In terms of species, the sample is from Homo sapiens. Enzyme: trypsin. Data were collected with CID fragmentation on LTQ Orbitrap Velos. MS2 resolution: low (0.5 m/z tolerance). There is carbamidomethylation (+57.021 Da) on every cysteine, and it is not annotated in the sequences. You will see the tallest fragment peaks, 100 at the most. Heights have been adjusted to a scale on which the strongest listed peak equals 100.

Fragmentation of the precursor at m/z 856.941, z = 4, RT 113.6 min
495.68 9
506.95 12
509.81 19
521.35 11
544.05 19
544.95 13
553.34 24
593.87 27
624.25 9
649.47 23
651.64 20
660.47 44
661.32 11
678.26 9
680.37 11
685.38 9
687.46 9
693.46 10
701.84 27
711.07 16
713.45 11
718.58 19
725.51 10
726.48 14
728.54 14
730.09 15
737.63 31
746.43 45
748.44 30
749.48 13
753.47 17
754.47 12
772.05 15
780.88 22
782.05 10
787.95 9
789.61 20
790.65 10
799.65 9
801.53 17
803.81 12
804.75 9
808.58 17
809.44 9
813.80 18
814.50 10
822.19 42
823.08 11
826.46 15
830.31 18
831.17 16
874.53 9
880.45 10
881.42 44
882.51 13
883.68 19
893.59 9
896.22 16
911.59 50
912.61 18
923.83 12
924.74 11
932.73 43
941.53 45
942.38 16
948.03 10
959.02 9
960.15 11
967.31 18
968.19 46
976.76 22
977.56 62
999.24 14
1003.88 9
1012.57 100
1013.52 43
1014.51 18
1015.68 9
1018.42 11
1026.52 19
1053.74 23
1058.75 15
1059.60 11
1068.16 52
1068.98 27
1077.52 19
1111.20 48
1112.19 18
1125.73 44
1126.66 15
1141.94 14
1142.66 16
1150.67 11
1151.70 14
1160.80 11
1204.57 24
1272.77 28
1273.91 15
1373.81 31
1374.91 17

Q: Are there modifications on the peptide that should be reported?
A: Yes. To report: a heavy SILAC label on R2, a heavy SILAC label on K29 and a heavy SILAC label on R30.

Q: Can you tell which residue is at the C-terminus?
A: Arginine, symbol R.

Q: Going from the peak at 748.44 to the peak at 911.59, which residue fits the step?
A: The spacing comes out at 163.15. That corresponds to tyrosine (Y), residue mass 163.06.

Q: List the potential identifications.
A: SR[+10.0083]QELEQHSVDTASTSDAVTFITYVQSLK[+8.0142]R[+10.0083] - 0.99

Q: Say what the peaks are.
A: 509.81 b8^2, 521.35 y4, 553.34 b9^2, 649.47 y5, 660.47 b11^2, 711.07 b12^2, 746.43 b13^2, 748.44 y6, 749.48 y6 isotope, 753.47 b6, 881.42 b7, 882.51 b7 isotope, 893.59 y7-H2O, 911.59 y7, 912.61 y7 isotope, 941.53 b17^2, 1012.57 y8, 1013.52 y8 isotope, 1018.42 b8, 1026.52 b19^2, 1053.74 y19^2, 1068.16 b20-H2O^2, 1111.20 y20^2, 1125.73 y9, 1126.66 y9 isotope, 1150.67 b21^2, 1160.80 y21^2, 1204.57 b10, 1272.77 y10, 1273.91 y10 isotope, 1373.81 y11, 1374.91 y11 isotope